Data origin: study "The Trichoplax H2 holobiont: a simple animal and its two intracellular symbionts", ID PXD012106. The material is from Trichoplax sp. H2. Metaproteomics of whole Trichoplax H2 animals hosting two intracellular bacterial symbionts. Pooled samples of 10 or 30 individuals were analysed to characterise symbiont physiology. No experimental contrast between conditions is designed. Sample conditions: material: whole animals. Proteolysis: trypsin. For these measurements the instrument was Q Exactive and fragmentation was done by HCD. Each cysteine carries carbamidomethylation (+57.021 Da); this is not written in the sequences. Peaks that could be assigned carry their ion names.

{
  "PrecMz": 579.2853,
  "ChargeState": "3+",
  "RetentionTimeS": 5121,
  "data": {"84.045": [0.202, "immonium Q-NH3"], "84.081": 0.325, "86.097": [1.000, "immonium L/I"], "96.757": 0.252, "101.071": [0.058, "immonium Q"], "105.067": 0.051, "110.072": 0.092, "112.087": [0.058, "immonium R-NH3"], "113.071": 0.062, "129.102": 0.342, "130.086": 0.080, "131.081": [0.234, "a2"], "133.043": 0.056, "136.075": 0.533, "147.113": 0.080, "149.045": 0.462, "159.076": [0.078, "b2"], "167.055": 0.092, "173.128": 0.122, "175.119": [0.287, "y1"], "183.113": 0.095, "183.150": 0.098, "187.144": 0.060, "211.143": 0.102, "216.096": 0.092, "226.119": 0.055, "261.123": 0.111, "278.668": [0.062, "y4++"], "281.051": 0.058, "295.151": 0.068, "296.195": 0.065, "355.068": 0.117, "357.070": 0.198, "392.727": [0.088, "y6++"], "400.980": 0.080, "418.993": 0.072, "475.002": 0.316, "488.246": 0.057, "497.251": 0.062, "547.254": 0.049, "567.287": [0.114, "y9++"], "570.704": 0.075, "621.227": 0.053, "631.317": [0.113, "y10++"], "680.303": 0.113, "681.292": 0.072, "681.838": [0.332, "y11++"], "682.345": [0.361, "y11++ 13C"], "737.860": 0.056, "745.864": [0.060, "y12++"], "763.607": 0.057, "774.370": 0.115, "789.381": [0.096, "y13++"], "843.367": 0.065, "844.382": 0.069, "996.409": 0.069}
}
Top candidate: GTSQTQSFDLDRPQR
ID confidence: 0.99
Modified residues: none; Chemical formula: C71H114N24O27; Theoretical neutral mass: 1734.8285 Da; Precursor error: +3.2 ppm; Cleavages seen: 8 of 14; Source protein: Uncharacterized protein (TRIADDRAFT_62630, B3SED8); Protein positions: 646-660; Neutral mass: 1734.834 Da; Residues the ladder does not order: G1-T2, S7-D9, L10-D11, R12-Q14